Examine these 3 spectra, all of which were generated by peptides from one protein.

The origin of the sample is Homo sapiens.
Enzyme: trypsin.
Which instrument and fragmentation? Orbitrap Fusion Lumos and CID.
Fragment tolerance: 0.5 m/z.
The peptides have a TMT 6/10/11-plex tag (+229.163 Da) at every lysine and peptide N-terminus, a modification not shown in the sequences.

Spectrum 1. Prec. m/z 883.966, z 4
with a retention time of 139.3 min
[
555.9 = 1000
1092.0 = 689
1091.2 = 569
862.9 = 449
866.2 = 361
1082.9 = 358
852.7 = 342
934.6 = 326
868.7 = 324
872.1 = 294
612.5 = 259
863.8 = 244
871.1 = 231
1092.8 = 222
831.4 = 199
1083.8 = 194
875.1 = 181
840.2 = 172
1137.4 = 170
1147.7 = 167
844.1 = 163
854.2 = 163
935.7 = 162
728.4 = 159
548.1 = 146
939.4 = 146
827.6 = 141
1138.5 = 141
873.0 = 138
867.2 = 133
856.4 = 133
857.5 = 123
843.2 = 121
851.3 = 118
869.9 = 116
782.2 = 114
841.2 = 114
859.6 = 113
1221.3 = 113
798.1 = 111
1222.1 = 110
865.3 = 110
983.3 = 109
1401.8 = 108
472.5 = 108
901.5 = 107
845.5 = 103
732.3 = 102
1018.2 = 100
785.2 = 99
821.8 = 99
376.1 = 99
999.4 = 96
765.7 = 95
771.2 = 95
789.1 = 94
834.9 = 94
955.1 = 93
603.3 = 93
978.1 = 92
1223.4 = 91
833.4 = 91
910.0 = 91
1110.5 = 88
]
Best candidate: ELPASLVNGLQPLPAHQENGFSTNGPSGDK
Estimated probability: 99%
Peaks accounted for:
376.1 → y1
548.1 → y3
555.9 → b9²⁺
732.3 → y5
789.1 → y6
840.2 → b6
841.2 → b6+i
856.4 → b15-H2O²⁺
865.3 → b15²⁺ or y23³⁺
939.4 → b7
1092.0 → y19²⁺
1110.5 → b9 or b19-H2O²⁺
1221.3 → y10-NH3 or b21²⁺

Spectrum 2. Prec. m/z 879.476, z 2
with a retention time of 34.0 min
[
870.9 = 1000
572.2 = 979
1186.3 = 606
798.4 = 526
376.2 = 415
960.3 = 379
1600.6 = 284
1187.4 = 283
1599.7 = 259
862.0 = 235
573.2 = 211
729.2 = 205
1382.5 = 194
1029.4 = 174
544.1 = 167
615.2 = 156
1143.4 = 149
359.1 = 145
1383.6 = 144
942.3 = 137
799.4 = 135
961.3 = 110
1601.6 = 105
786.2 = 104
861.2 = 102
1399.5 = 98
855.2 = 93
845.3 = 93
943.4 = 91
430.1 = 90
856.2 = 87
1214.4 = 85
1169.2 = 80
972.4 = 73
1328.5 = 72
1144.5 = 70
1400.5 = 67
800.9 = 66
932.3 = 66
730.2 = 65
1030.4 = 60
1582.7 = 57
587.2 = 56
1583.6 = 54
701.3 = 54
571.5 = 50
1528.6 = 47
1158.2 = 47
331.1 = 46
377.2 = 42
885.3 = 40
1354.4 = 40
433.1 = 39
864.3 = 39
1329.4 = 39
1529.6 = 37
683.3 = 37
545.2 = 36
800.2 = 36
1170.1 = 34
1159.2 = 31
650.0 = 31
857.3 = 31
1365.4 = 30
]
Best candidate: EANANGSSPEPVK
Estimated probability: 99%
Peaks accounted for:
331.1 → a1
359.1 → b1
376.2 → y1
377.2 → y1+i
430.1 → b2
544.1 → b3
545.2 → b3+i
572.2 → y3
573.2 → y3+i
587.2 → a4
615.2 → b4
683.3 → y4-H2O
701.3 → y4
729.2 → b5
730.2 → b5+i
786.2 → b6
798.4 → y5
799.4 → y5+i
845.3 → a7
855.2 → b7-H2O
870.9 → precursor-H2O²⁺
885.3 → y6
932.3 → a8
942.3 → b8-H2O
943.4 → b8-H2O+i
960.3 → b8
961.3 → b8+i
972.4 → y7
1029.4 → y8
1030.4 → y8+i
1143.4 → y9
1144.5 → y9+i
1186.3 → b10
1187.4 → b10+i
1214.4 → y10
1328.5 → y11
1329.4 → y11+i
1354.4 → a12
1382.5 → b12
1383.6 → b12+i
1399.5 → y12
1400.5 → y12+i

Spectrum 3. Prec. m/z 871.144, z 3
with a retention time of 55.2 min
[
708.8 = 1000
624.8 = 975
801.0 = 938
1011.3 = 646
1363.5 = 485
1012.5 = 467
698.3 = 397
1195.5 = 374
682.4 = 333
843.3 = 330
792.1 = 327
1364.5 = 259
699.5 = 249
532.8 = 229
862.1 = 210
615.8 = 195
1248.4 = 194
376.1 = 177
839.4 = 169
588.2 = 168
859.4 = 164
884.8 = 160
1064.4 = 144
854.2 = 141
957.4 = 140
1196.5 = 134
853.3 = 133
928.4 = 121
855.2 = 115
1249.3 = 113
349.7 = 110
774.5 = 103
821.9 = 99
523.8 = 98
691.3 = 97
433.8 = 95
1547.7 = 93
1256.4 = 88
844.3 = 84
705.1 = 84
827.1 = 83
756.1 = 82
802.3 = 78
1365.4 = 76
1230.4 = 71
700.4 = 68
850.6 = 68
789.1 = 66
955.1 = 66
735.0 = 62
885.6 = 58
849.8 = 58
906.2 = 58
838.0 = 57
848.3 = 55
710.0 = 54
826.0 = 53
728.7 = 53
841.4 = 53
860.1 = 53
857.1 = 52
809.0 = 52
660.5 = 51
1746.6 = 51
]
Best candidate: ESAAPASPAPSPAPSPTPAPPQK
Estimated probability: 99%
Peaks accounted for:
349.7 → y4²⁺
376.1 → y1
433.8 → y6²⁺
532.8 → y8²⁺
588.2 → b4
624.8 → y10²⁺
660.5 → y11²⁺
682.4 → b13²⁺
698.3 → y4
708.8 → y12²⁺
756.1 → b6
774.5 → b15²⁺
801.0 → y14²⁺
843.3 → b7
844.3 → b7+i
848.3 → y6-H2O
884.8 → y16²⁺
928.4 → y17²⁺
955.1 → y18-H2O²⁺
957.4 → b19²⁺
1011.3 → b9
1064.4 → y8
1195.5 → b11
1196.5 → b11+i
1248.4 → y10
1249.3 → y10+i
1363.5 → b13
1364.5 → b13+i
1547.7 → b15

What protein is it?
MAP7 domain-containing protein 1 (MAP7D1, Q3KQU3).

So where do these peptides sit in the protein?
ESAAPASPAPSPAPSPTPAPPQK (538-560), EANANGSSPEPVK (735-747), ELPASLVNGLQPLPAHQENGFSTNGPSGDK (779-808).

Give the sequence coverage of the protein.
8%, that is 66 of 841 residues.